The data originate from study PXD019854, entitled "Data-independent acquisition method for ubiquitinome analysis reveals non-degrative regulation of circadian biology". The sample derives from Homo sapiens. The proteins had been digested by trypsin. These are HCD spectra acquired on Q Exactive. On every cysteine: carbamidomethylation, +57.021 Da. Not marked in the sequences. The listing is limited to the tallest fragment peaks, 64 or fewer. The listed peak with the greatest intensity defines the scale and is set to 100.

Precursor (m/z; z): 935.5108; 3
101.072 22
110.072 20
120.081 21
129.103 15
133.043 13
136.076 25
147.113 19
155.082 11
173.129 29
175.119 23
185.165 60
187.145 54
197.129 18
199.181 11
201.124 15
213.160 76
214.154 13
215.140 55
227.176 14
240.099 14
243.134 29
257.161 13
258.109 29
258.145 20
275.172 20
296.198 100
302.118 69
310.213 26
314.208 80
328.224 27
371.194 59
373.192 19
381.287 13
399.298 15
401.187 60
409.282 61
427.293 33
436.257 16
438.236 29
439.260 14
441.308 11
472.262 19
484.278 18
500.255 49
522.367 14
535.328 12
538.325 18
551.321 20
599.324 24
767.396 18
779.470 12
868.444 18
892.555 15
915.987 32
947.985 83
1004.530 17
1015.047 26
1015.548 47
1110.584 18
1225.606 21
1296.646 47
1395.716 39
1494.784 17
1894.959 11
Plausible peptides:
1. VLTILEQIPGM[+15.9949]VVVADK[+114.0429]TSELYQK, probability 0.99
Mods: oxidation on M11 and a diglycine remnant of ubiquitin on K17; Calculated mass: 2803.5041 Da; Cleavages seen: 16 of 23; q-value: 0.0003; Protein: Putative phospholipase B-like 2 (PLBD2, Q8NHP8); Location: 397-420; Neutral mass: 2803.511 Da
Fragment annotation:
147.113 → y1
275.172 → y2
438.236 → y3
551.321 → y4
767.396 → y6
868.444 → y7
1110.584 → y8
1225.606 → y9
1296.646 → y10
1395.716 → y11
1494.784 → y12
1894.959 → y16
947.985 → y16^2+
1004.530 → y17^2+
213.160 → b2
314.208 → b3
427.293 → b4
129.103 → y1-H2O
257.161 → y2-H2O
258.145 → y2-NH3
915.987 → y16-CH4SO^2+
296.198 → b3-H2O
409.282 → b4-H2O
522.367 → b5-H2O
779.470 → b7-H2O
892.555 → b8-H2O
185.165 → a2
399.298 → a4
155.082 → internal PG
187.145 → internal LT-CO
197.129 → internal LT-H2O
199.181 → internal IL-CO
215.140 → internal LT
227.176 → internal IL
240.099 → internal EQ-H2O
243.134 → internal LE
258.109 → internal EQ
302.118 → internal PGM[+15.9949]
310.213 → internal LTI-H2O
328.224 → internal LTI
371.194 → internal LEQ
401.187 → internal PGM[+15.9949]V
441.308 → internal LTIL
484.278 → internal ILEQ
500.255 → internal PGM[+15.9949]VV
599.324 → internal PGM[+15.9949]VVV
101.072 → imm(Q)
136.076 → imm(Y)